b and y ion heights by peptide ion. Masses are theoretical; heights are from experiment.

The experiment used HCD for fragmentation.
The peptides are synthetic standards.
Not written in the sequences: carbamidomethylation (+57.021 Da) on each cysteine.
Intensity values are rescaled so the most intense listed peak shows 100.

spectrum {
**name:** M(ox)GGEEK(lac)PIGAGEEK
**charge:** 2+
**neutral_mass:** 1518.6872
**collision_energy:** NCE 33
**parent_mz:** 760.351
147.113/6 y1,
205.064/17 b2,
262.086/7 b3,
276.155/11 y2,
391.128/11 b4,
400.711/1 y8^2,
405.198/1 y3,
462.219/15 y4,
500.769/1 y9^2,
520.171/8 b5,
533.257/7 y5,
590.278/39 y6,
703.362/7 y7,
720.287/6 b6,
800.415/100 y8,
930.424/2 b8,
1000.531/17 y9,
1129.573/10 y10,
1258.616/4 y11,
1315.638/5 y12,
1372.659/4 y13
}

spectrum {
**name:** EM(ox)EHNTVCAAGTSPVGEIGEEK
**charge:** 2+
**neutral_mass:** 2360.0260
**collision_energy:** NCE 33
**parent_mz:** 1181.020
147.113/41 y1,
276.155/51 y2,
462.219/100 y4,
575.304/67 y5,
761.368/90 y7,
857.346/62 b7,
957.489/96 y9,
1044.521/45 y10,
1202.590/94 y12
}

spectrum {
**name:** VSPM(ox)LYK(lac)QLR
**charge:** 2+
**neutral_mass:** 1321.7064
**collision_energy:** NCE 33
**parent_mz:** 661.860
175.119/24 y1,
187.108/6 b2,
284.160/1 b3,
288.203/6 y2,
416.262/12 y3,
431.196/1 b4,
446.766/2 y6^2,
454.233/1 b7^2,
520.284/5 y7^2,
568.810/100 y8^2,
612.326/6 y9^2,
616.378/28 y4,
779.441/90 y5,
892.525/80 y6,
1039.560/22 y7,
1136.613/13 y8
}

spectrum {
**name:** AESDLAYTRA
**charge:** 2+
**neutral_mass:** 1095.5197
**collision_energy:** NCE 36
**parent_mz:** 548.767
201.087/69 b2,
246.156/6 y2,
288.119/6 b3,
347.204/18 y3,
403.146/9 b4,
510.267/75 y4,
516.230/2 b5,
581.304/100 y5,
694.388/61 y6,
809.415/24 y7,
896.447/79 y8,
1007.479/4 b9,
1025.490/3 y9
}

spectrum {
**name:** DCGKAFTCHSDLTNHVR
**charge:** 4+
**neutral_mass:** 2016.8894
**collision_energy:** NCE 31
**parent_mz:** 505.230
175.119/79 y1,
206.127/52 y3^2,
263.148/17 y4^2,
274.187/76 y2,
276.065/62 b2,
313.672/21 y5^2,
333.086/14 b3,
360.184/24 y9^3,
370.214/66 y6^2,
411.246/72 y3,
413.528/14 y10^3,
427.728/14 y7^2,
447.211/10 y11^3,
471.244/76 y8^2,
496.233/48 y12^3,
519.912/24 y13^3,
525.289/86 y4,
539.773/100 y9^2,
562.611/14 y14^3,
581.618/86 y15^3,
582.732/24 b10^2,
615.267/10 b16^3,
619.788/38 y10^2,
626.337/66 y5,
634.961/14 y16^3,
640.245/66 b11^2,
670.312/79 y11^2,
679.287/17 b6,
696.787/10 b12^2,
739.421/34 y6,
743.846/45 y12^2,
747.311/14 b13^2,
779.365/90 y13^2,
804.333/10 b14^2,
854.448/41 y7,
941.480/38 y8,
1078.539/14 y9
}

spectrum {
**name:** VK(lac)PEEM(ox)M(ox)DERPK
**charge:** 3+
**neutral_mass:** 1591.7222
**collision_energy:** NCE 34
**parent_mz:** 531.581
147.113/26 y1,
244.166/26 y2,
300.192/71 b2,
400.267/17 y3,
526.287/14 b4,
529.309/48 y4,
598.750/15 y9^2,
644.336/38 y5,
647.276/100 y10^2,
723.816/11 b11^2,
791.372/17 y6,
1067.450/19 y8
}

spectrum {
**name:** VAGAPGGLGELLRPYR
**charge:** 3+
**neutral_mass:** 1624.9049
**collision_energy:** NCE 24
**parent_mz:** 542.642
171.113/12 b2,
228.134/16 b3,
299.171/14 b4,
615.851/4 y11^2,
664.378/100 y12^2,
699.896/2 y13^2,
728.407/42 y14^2,
763.926/13 y15^2
}

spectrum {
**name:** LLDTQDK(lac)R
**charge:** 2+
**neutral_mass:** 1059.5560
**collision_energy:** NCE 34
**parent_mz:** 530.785
175.119/37 y1,
227.175/15 b2,
342.202/4 b3,
375.235/38 y2,
474.243/1 y7^2,
490.262/10 y3,
618.321/11 y4,
719.368/36 y5,
834.395/100 y6,
947.479/34 y7
}

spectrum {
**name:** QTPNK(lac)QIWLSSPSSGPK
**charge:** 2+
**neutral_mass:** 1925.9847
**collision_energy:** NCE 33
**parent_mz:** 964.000
147.113/19 y1,
230.114/8 b2,
244.166/15 y2,
301.187/23 y3,
388.219/16 y4,
441.209/9 b4,
475.251/5 y5,
572.304/60 y6,
641.325/13 b5,
659.336/34 y7,
746.368/62 y8,
859.452/42 y9,
1045.531/100 y10,
1158.615/36 y11,
1286.674/12 y12,
1697.886/7 y15
}

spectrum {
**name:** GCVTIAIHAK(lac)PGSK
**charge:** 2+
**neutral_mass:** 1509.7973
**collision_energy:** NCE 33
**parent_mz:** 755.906
147.113/20 y1,
388.219/100 y4,
547.322/12 y10^2,
588.335/40 y5,
659.372/20 y6,
796.431/58 y7,
909.515/33 y8,
980.552/70 y9,
1093.636/24 y10,
1194.684/35 y11
}

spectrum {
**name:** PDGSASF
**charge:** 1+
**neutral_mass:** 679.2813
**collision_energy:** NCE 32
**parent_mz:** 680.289
213.087/65 b2,
253.118/49 y2,
270.108/100 b3,
357.140/90 b4,
428.178/77 b5,
515.210/41 b6
}

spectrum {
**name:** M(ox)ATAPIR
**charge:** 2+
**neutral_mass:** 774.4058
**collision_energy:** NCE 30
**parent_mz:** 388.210
175.119/20 y1,
219.080/17 b2,
228.650/4 y4^2,
288.203/3 y2,
320.127/2 b3,
385.256/34 y3,
456.293/100 y4,
557.341/45 y5,
628.378/15 y6
}

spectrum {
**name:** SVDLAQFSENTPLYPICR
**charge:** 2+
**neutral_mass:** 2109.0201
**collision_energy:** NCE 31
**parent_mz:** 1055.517
175.119/11 y1,
187.108/10 b2,
302.135/25 b3,
335.150/6 y2,
415.219/7 b4,
448.234/4 y3,
486.256/11 b5,
545.286/100 y4,
708.350/16 y5,
761.383/5 b7,
821.434/4 y6,
918.487/48 y7,
1019.534/11 y8,
1133.577/14 y9,
1262.620/7 y10,
1349.652/35 y11,
1496.720/26 y12,
1624.779/13 y13,
1695.816/8 y14
}